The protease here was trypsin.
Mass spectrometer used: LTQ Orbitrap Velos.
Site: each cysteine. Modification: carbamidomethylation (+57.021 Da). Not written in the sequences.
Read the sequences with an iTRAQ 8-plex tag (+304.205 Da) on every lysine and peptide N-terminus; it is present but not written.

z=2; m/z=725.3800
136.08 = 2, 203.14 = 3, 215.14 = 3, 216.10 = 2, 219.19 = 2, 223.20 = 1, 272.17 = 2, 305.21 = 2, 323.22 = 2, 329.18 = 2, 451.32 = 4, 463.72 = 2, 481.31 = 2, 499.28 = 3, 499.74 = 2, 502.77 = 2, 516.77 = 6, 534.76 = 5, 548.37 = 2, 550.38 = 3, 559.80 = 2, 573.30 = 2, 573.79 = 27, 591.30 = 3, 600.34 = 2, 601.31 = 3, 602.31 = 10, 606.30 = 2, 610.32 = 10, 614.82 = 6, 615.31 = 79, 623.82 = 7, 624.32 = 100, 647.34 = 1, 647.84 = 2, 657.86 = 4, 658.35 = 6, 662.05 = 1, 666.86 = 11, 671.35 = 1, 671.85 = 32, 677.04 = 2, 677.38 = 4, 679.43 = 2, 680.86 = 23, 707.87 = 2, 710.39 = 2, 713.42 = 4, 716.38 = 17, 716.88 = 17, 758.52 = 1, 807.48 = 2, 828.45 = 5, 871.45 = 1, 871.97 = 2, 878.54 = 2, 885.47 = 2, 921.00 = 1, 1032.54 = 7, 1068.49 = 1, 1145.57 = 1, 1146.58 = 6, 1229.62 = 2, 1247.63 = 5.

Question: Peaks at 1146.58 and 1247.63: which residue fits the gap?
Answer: The residue mass of threonine (T) is 101.05, which matches the gap of 101.05.

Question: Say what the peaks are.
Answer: 203.14: y2 +IA, 600.34: b3 +GHT, 713.42: b4 +I, 828.45: b5 +D, 885.47: b6 +G, 1032.54: b7 +F, 516.77: b7(2+), 1146.58: b8 +N, 573.79: b8(2+), 1247.63: b9 +T, 624.32: b9(2+), 680.86: b10(2+) +I, 1229.62: b9-H2O, 615.31: b9-H2O(2+), 671.85: b10-H2O(2+), 716.38: parent-H2O(2+), 716.88: parent-NH3(2+), 215.14: internal-TI, 216.10: internal-NT, 329.18: internal-NTI, 305.21: cleaved tag

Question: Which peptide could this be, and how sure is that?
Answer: GHTIDGFNTIA [99%]

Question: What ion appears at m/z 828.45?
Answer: The peak at m/z 828.45 is the ion b5, which here means the first 5 residues (GHTID), charge 1+.

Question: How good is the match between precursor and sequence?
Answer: The deviation from the calculated m/z of 725.3856 is -7.7 ppm.

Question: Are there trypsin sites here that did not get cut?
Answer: Zero missed sites.